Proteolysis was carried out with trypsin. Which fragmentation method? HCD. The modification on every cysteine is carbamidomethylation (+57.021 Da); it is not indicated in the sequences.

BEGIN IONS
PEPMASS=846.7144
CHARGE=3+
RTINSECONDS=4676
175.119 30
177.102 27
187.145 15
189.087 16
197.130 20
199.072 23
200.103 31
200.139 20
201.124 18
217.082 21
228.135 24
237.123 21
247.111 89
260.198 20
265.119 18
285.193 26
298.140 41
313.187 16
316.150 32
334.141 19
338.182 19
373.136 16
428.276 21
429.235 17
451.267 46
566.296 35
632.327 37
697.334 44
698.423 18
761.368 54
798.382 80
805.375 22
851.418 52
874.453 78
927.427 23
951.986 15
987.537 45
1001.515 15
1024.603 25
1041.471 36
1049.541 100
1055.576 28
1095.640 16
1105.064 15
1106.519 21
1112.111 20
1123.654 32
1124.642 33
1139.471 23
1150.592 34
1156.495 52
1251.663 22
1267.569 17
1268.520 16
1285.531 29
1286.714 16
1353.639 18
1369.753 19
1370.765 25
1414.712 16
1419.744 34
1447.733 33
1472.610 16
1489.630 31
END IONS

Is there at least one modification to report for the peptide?
No, nothing to report.

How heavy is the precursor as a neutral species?
A neutral mass of 2537.121 Da follows from (m/z − 1.00728) × 3.

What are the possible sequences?
LTQEAFDIMGFEDNETMDLYR (very strong)

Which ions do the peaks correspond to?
[(175.119, "y(1)"), (338.182, "y(2)"), (451.267, "y(3)"), (566.296, "y(4)"), (697.334, "y(5)"), (798.382, "y(6)"), (927.427, "y(7)"), (1041.471, "y(8)"), (1156.495, "y(9)"), (1285.531, "y(10)"), (1489.630, "y(12)"), (805.375, "b(7)"), (1106.519, "b(10)"), (1139.471, "y(9)-NH3"), (1268.520, "y(10)-NH3"), (1472.610, "y(12)-NH3"), (197.130, "b(2)-H2O"), (187.145, "a(2)"), (334.141, "AFD internal")]
Another precursor seems to contribute: DTVLIRPQTVYTYILENEELK (3+), giving b(2) 217.082, y(2) 260.198, b(3) 316.150, b(4) 429.235, y(5) 632.327, b(6) 698.423, y(6) 761.368, y(7) 874.453, y(8) 987.537, b(10) 1123.654, b(11) 1286.714, y(11) 1414.712